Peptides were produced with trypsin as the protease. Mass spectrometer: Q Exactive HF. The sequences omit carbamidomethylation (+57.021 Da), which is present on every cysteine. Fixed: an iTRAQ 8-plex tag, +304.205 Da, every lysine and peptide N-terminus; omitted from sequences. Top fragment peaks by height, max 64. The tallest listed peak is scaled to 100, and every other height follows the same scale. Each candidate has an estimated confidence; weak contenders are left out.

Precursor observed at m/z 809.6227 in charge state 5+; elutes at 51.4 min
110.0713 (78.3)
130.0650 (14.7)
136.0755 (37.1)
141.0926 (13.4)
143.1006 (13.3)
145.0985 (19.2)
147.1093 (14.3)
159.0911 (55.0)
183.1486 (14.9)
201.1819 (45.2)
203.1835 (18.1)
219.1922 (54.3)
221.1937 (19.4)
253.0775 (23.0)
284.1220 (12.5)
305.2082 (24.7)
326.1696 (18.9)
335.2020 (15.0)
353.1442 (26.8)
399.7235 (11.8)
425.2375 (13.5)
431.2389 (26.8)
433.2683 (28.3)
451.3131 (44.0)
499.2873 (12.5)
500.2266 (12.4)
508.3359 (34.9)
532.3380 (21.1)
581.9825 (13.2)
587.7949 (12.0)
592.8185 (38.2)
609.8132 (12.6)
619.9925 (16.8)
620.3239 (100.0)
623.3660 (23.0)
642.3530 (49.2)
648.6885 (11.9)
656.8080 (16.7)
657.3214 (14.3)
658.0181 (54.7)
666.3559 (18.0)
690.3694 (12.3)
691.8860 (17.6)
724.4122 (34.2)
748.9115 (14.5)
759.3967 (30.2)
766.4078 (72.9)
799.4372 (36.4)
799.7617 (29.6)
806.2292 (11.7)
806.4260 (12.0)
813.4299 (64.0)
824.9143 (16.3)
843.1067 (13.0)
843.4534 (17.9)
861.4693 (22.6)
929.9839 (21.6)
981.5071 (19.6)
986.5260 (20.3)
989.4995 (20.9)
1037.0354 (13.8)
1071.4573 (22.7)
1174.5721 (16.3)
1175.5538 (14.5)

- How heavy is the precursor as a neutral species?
  4043.077 Da, the result of (m/z minus 1.00728) times 5.

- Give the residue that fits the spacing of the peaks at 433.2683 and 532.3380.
  The separation is 99.0697, consistent with valine (V) at residue mass 99.0684.

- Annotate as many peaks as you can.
  m/z 451.3131: y1 +K
m/z 508.3359: y2 +G
m/z 623.3660: y3 +D
m/z 724.4122: y4 +T
m/z 861.4693: y5 +H
m/z 431.2389: y5²⁺
m/z 609.8132: y8²⁺ +DIE
m/z 666.3559: y9²⁺ +L
m/z 759.3967: y10²⁺ +W
m/z 824.9143: y11²⁺ +M
m/z 1037.0354: y15²⁺
m/z 433.2683: b1 +Q
m/z 532.3380: b2 +V
m/z 335.2020: b3²⁺ +H
m/z 399.7235: b4²⁺ +E
m/z 1174.5721: b7 +NFD
m/z 587.7949: b7²⁺
m/z 581.9825: b9³⁺ +KH
m/z 929.9839: b10²⁺ +D
m/z 620.3239: b10³⁺
m/z 986.5260: b11²⁺ +L
m/z 658.0181: b11³⁺
m/z 690.3694: b12³⁺ +P
m/z 766.4078: b14³⁺ +LD
m/z 799.4372: b15³⁺ +V
m/z 843.1067: b16³⁺ +M
m/z 843.4534: y5-H2O
m/z 326.1696: DLP internal
m/z 425.2375: PLDV internal
m/z 110.0713: imm. H
m/z 159.0911: imm. W

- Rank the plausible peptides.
  QVHENFDKHDLPLDVMWLDIEHTDGK 0.99

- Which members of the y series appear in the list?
  y1, y2, y3, y4, y5, y8, y9, y10, y11 and y15.

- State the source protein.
  Glucosidase II subunit alpha (C7M84_001073, A0A3R7PRD0), residues 385 to 410.